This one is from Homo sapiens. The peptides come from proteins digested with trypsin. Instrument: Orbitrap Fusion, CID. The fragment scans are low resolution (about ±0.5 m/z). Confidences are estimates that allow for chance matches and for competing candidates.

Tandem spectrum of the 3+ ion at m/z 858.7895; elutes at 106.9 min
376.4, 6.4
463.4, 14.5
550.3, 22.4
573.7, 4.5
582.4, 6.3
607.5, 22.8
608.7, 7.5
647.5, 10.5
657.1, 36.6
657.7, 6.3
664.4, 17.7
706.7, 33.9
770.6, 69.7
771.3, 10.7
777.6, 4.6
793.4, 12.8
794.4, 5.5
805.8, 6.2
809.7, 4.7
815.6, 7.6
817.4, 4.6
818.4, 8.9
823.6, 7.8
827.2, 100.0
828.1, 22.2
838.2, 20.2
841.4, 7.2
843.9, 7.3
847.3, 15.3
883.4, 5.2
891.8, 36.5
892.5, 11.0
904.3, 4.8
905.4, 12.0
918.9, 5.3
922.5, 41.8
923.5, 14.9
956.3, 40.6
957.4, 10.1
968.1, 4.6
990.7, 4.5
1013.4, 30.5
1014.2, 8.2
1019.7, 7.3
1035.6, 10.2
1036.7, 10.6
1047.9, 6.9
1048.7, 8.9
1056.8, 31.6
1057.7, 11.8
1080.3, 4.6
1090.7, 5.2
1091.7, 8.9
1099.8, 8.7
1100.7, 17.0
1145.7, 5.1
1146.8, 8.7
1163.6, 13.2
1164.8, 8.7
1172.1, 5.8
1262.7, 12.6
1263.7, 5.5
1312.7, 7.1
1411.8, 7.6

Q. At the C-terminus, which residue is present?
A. K, that is, lysine.

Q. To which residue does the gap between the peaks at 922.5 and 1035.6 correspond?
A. With a residue mass of 113.1, leucine or isoleucine (L/I) matches the gap of 113.1.

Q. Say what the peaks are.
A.
376.4,y1
463.4,y2
550.3,y3
664.4,y4
793.4,y5
922.5,y6
1035.6,y7
1163.6,y8
582.4,y8^2
1262.7,y9
607.5,b9^2
1312.7,b10
657.1,b10^2
1411.8,b11
706.7,b11^2
770.6,b12^2
827.2,b13^2
891.8,b14^2
956.3,b15^2
1013.4,b16^2
1056.8,b17^2
905.4,y6-NH3
1145.7,y8-H2O
818.4,b13-NH3^2 or b13-H2O^2
794.4,y5 isotope
1263.7,y9 isotope

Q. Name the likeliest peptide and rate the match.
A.
1) [TMT6plex]-AHFSGQELNVVQIEENSSK[TMT6plex] 99%